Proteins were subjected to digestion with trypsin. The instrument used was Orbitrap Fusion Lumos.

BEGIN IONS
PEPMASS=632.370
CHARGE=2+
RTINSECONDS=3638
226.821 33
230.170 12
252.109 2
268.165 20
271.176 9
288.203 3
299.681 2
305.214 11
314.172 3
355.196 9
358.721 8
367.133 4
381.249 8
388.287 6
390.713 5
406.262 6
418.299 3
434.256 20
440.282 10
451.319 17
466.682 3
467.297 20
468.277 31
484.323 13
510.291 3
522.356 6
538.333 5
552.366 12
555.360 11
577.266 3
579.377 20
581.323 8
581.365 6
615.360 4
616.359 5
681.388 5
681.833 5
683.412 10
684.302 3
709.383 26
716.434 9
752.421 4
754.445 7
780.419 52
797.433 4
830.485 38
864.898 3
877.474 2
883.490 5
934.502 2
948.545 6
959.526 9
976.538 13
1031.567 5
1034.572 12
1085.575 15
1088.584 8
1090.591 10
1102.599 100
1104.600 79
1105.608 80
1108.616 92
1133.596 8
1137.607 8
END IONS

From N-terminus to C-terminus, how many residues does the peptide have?
8 residues.

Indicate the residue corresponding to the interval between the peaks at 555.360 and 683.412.
The match is glutamine (Q): gap 128.052, residue mass 128.059.

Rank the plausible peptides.
[TMTpro]-EFQAPVIR
Chance of being right: 0.99

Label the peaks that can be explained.
int APV: 268.165
y2-NH3: 271.176
y2: 288.203
tag ion: 305.214
int APVI: 381.249
a1: 406.262
b1: 434.256
y4-NH3: 467.297
y4: 484.323
y5-NH3: 538.333
y5: 555.360
b2: 581.323
a3: 681.388
y6: 683.412
b3: 709.383
a4: 752.421
b4: 780.419
y7: 830.485
b5: 877.474
a6: 948.545
b6: 976.538

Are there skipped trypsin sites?
It has none.

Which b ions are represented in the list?
b1, b2, b3, b4, b5 and b6.

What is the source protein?
Outer membrane protein beta-barrel domain-containing protein (Bd3019, Q6MIX6), residues 20 to 27.

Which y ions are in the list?
y2, y4, y5, y6 and y7.